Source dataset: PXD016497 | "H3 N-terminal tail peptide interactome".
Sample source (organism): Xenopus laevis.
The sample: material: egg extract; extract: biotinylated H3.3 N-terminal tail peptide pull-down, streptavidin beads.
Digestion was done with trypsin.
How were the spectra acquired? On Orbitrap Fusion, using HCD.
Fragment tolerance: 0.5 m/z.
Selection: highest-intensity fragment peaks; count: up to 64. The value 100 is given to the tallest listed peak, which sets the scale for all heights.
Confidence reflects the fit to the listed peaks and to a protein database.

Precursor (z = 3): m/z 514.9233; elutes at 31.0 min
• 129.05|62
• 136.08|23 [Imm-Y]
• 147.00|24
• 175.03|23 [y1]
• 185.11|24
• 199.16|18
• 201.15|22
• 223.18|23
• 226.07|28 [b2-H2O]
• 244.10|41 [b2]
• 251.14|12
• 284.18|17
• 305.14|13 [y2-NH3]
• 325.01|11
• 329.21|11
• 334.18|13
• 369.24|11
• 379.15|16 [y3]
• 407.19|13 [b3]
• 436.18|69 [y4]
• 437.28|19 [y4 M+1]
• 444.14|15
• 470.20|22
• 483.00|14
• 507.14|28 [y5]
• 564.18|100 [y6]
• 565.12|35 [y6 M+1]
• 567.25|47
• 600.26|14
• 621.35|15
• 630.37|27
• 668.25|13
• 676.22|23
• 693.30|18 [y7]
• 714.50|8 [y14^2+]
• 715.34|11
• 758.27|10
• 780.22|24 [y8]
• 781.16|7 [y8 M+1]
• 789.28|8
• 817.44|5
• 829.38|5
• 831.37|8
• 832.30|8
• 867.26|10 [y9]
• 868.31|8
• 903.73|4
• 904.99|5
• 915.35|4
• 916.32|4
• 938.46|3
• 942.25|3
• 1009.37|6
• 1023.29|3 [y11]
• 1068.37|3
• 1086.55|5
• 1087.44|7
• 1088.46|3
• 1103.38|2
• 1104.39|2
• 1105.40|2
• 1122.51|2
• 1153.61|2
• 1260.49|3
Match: DKYIGVSSEGAGGFR - 0.99
Chemical formula: C67H103N19O23; Error: +0.4 ppm; Bonds covered: 12 of 14; Measured neutral mass: 1541.748 Da; Order not fixed by the main ion series: G5-V6, G13-F14